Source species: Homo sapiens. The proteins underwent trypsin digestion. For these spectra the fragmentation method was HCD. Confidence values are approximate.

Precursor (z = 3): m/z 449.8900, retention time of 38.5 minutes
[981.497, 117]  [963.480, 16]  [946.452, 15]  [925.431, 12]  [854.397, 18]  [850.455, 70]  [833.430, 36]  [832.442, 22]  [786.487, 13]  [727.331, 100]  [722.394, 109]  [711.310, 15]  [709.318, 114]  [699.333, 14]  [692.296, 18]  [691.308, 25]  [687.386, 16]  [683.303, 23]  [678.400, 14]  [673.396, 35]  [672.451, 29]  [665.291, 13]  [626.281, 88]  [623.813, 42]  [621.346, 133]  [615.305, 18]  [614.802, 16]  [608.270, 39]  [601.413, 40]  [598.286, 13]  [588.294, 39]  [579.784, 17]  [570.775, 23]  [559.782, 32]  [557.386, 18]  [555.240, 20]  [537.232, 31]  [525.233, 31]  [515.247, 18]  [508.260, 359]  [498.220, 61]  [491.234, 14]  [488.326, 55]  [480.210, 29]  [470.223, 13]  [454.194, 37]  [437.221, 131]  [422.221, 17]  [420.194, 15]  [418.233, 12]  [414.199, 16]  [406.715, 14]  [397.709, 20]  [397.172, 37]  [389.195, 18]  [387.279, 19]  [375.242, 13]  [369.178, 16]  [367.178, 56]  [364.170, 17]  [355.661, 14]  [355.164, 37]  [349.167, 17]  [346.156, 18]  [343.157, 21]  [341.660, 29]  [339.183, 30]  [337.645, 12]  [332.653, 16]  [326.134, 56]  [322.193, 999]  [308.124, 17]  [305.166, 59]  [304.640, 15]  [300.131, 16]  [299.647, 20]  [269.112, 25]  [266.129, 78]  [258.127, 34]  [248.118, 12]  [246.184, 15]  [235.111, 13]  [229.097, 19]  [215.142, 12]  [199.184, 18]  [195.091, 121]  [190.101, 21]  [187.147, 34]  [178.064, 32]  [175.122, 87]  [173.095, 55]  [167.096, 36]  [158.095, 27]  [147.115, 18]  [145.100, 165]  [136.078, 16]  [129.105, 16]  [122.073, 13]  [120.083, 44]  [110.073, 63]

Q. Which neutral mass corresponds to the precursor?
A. Neutral mass: 1346.648 Da; formula: (m/z − 1.00728) × 3.

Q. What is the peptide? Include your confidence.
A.
1) TAGHMQTLADFR	near certain

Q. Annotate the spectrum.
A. {"322.193": "y2", "508.260": "y4", "145.100": "a2", "621.346": "y5", "437.221": "y3", "195.091": "GH internal", "981.497": "y8", "709.318": "b7-H2O", "722.394": "y6", "727.331": "b7", "626.281": "b6", "175.122": "y1", "266.129": "AGH internal", "850.455": "y7", "110.073": "imm H", "498.220": "b5", "305.166": "y2-NH3", "367.178": "b4", "326.134": "GHM internal", "173.095": "b2", "120.083": "imm F", "623.813": "y11++", "608.270": "b6-H2O", "588.294": "y10++", "397.172": "HMQ internal", "355.164": "b7-H2O++", "454.194": "GHMQ internal", "167.096": "GH-CO internal", "833.430": "y7-NH3", "187.147": "TL-CO internal", "559.782": "y9++", "339.183": "a4", "480.210": "b5-H2O", "158.095": "y1-NH3", "269.112": "HM internal", "832.442": "y7-H2O", "615.305": "y11-NH3++", "364.170": "b7++", "349.167": "b4-H2O", "579.784": "y10-NH3++", "614.802": "y11-H2O++", "963.480": "y8-H2O", "420.194": "y3-NH3", "304.640": "b6-H2O++", "699.333": "a7", "491.234": "y4-NH3", "470.223": "a5", "598.286": "a6", "215.142": "TL internal"}